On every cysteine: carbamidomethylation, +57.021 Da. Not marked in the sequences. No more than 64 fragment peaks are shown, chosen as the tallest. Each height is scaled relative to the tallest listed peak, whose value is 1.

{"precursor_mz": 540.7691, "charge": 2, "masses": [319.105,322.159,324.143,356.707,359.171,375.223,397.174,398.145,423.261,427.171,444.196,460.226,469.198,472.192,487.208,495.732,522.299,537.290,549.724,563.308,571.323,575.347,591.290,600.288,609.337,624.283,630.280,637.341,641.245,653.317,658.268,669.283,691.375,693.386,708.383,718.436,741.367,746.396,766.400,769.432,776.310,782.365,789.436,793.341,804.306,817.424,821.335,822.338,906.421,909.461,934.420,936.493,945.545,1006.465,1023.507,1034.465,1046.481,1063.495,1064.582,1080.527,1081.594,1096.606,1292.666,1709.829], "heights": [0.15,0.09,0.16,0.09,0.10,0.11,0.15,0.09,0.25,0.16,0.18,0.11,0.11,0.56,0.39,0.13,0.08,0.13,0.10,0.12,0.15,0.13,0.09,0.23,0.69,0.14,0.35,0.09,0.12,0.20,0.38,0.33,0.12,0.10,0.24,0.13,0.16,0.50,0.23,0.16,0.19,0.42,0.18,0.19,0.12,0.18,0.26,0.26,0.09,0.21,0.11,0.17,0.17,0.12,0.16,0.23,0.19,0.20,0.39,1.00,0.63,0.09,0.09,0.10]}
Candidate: GNYHWYLK
Posterior probability: 0.99
Mods: none
Formula: C53H69N13O12
Calculated monoisotopic mass: 1079.5189 Da
Intensity explained: 46%
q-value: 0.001
Cleavage: one end was not made by the enzyme
Ion assignments: 423.261 [y3], 609.337 [y4], 746.396 [y5], 909.461 [y6], 1023.507 [y7], 472.192 [b4], 658.268 [b5], 821.335 [b6], 934.420 [b7], 1006.465 [y7-NH3], 641.245 [b5-NH3], 804.306 [b6-NH3], 444.196 [a4], 630.280 [a5], 793.341 [a6], 906.421 [a7], 1080.527 [parent], 487.208 [YHW internal], 600.288 [HWYL internal], 822.338 [b6 13C]

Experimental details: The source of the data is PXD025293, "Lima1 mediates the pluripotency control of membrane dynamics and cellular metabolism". Biological source: Mus musculus. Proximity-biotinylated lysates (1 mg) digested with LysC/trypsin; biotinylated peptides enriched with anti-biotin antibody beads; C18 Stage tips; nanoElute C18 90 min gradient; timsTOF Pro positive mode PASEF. Recorded for this sample: treatment: proximity-dependent biotinylation of Lima1 interactors; extract: anti-biotin antibody enrichment of biotinylated peptides. Proteins were proteolysed with trypsin. Instrument: timsTOF Pro. Processing: isotope clusters collapsed and converted to charge 1; other peaks left as measured.